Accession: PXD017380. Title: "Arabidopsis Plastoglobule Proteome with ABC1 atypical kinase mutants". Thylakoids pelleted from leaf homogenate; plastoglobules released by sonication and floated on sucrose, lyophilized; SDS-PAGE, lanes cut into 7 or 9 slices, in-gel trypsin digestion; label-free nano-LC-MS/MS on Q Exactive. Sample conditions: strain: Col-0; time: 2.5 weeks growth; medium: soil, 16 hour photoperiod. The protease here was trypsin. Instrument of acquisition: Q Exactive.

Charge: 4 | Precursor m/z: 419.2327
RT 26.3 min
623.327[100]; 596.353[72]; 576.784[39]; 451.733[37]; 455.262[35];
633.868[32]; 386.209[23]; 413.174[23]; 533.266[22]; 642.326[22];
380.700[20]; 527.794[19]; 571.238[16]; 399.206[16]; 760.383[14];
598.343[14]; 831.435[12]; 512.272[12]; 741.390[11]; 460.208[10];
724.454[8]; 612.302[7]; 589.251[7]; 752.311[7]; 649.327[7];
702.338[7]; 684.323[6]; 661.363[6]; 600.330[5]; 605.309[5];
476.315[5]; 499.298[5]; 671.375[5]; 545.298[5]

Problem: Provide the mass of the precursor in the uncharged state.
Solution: Computed: 1672.902 Da. Method: (m/z − 1.00728) × 4.

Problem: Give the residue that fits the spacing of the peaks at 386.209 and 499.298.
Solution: The gap is 113.089, which matches leucine or isoleucine (L/I), residue mass 113.084.

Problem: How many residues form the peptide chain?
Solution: Residue count: 14.

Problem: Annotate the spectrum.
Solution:
y3	386.209
y4	499.298
y5	596.353
y6	724.454
y8++	476.315
y10++	598.343
y11++	633.868
y12+++	455.262
b13-H2O++	741.390

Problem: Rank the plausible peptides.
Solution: FYPAEDVKKPLPNR
Confidence: 0.99
Other candidates: n/a

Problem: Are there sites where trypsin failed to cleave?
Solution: Number missed: 1, directly after K8.

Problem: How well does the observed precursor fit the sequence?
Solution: The expected m/z is 419.2307, making the error +4.8 ppm.

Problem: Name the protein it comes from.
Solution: Large ribosomal subunit protein eL6y (RPL6B, Q9C9C6), residues 64 to 77 (other genes whose proteins hold it: 5).